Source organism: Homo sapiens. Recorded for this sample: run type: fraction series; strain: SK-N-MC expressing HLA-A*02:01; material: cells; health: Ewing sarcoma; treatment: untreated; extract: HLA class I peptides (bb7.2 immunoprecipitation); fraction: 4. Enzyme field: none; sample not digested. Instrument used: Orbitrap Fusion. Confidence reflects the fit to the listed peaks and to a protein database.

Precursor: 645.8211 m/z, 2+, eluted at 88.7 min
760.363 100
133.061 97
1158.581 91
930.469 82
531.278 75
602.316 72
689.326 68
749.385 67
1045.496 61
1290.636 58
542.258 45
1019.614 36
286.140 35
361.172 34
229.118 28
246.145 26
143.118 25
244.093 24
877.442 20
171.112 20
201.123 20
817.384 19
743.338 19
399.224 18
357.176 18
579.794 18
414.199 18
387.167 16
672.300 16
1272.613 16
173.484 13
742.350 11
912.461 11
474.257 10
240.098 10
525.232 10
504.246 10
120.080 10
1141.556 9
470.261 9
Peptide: GLDQQFAGLDLN 0.99
Chemical formula: C56H87N15O20
Cleavages seen: 10 of 11
Source protein: ATP-dependent RNA helicase DDX3X (DDX3X, O00571)
Protein positions: 11-22
Neutral mass: 1289.628 Da
Peak labels: 760.36 (b7), 133.06 (y1), 1158.58 (b11), 930.47 (b9), 531.28 (y5), 602.32 (y6), 689.33 (b6), 749.39 (y7), 1045.50 (b10), 1290.64 (precursor), 542.26 (b5), 286.14 (b3), 361.17 (y3), 229.12 (y2-NH3), 246.15 (y2), 143.12 (a2), 244.09 (int. DQ), 877.44 (y8), 171.11 (b2), 817.38 (b8), 743.34 (b7-NH3), 399.22 (int. GLDL), 357.18 (int. LDQ), 414.20 (b4), 672.30 (b6-NH3), 742.35 (b7-H2O), 912.46 (b9-H2O), 474.26 (y4), 525.23 (b5-NH3), 120.08 (imm. F), 1141.56 (b11-NH3)